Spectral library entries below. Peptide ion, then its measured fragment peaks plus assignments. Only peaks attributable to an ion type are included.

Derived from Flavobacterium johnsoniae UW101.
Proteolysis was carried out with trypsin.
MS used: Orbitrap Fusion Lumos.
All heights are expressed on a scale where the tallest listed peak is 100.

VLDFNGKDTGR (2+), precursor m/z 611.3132
120.080 10 imm F
175.118 6 y1
185.164 65 a2
213.160 21 b2
229.118 4 internal LD
232.140 4 y2
235.107 10 internal DF-CO
262.118 4 internal FN
263.102 5 internal DF
328.186 29 b3
333.188 40 y3
374.190 10 y7^2
377.145 4 internal DFN
430.205 3 y4-H2O
439.213 5 y8-NH3^2
447.725 29 y8^2
448.218 21 y4
496.232 3 y9-H2O^2
496.727 4 y9-NH3^2
505.238 39 y9^2
552.774 3 y10-H2O^2
553.266 5 y10-NH3^2
561.780 36 y10^2
576.310 7 y5
602.803 5 p-NH3^2
633.330 39 y6
730.347 12 y7-NH3
747.373 46 y7
877.415 8 y8-NH3
889.438 6 b8
894.440 37 y8
991.460 4 y9-H2O
992.442 22 y9-NH3
1009.466 100 y9
1105.520 3 y10-NH3
1122.548 9 y10
Reliability: firm

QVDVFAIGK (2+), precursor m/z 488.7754
120.080 25 imm F
129.102 42 y1-H2O
130.086 13 y1-NH3
147.113 17 y1
186.123 18 y2-H2O
187.107 22 y2-NH3
200.139 41 a2
204.134 100 y2
219.112 13 internal FA
228.133 13 b2
317.218 49 y3
325.150 22 b3-H2O
326.134 19 b3-NH3
362.169 18 internal DVF
388.255 43 y4
424.220 19 b4-H2O
425.201 22 b4-NH3
433.208 28 internal DVFA
479.770 28 p-H2O^2
535.323 80 y5
571.287 26 b5-H2O
634.388 15 y6
642.323 45 b6-H2O
749.419 39 y7
Reliability: firm

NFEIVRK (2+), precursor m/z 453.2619
120.080 71 imm F
129.102 27 y1-H2O
234.123 81 a2
262.118 22 b2
402.280 19 y3
515.365 50 y4
626.395 15 y5-H2O
644.406 100 y5
Reliability: good

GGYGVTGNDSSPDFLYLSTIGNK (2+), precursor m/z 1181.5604
193.097 11 internal GY-CO
221.092 18 internal GY
258.144 13 internal GVT
261.155 38 y2
278.113 28 b3
307.139 29 a4
318.177 92 y3
335.134 79 b4
360.154 26 internal PDF
377.181 16 internal GYGV
388.146 27 internal TGND
431.260 28 y4
473.238 21 internal PDFL
532.308 48 y5
601.330 12 y6-H2O
619.340 100 y6
636.302 22 internal PDFLY
732.424 74 y7
749.385 22 internal PDFLYL
895.487 76 y8
1008.571 32 y9
1155.636 24 y10
1270.662 11 y11
1367.717 95 y12
1454.749 27 y13
1541.783 20 y14
1656.805 13 y15
Reliability: firm

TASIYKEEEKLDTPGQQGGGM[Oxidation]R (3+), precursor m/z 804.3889
173.092 44 b2
242.114 46 b3-H2O
260.124 37 b3
292.166 24 internal YK
355.198 20 b4-H2O
420.211 32 y9-CH4SO^2
429.220 23 y5-CH4SO
452.209 48 y9^2
493.219 18 y5
518.261 19 b5-H2O
621.279 13 y6
704.352 19 b12^2
742.360 18 y8-CH4SO
806.354 13 y8
839.413 97 y9-CH4SO
903.411 100 y9
906.447 12 y17-CH4SO^2
938.447 22 y17^2
940.460 24 y10-CH4SO
987.979 25 y18-CH4SO^2
1004.458 35 y10
1019.979 19 y18^2
1051.498 15 b9
1055.487 31 y11-CH4SO
1088.038 21 y20-CH4SO^2
1119.485 25 y11
1120.034 13 y20^2
1168.567 20 y12-CH4SO
1232.565 14 y12
1407.703 12 b12
1508.744 13 b13
Reliability: firm

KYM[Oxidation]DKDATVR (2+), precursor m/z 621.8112
136.076 6 imm Y
175.119 14 y1
446.272 28 y4
476.233 14 y8^2
525.764 16 y9-CH4SO^2
557.764 29 y9^2
561.299 16 y5
589.813 100 p-CH4SO^2
689.393 25 y6
797.349 8 b6
804.420 15 y7
887.459 51 y8-CH4SO
951.455 17 y8
1050.521 30 y9-CH4SO
1114.513 12 y9
Reliability: firm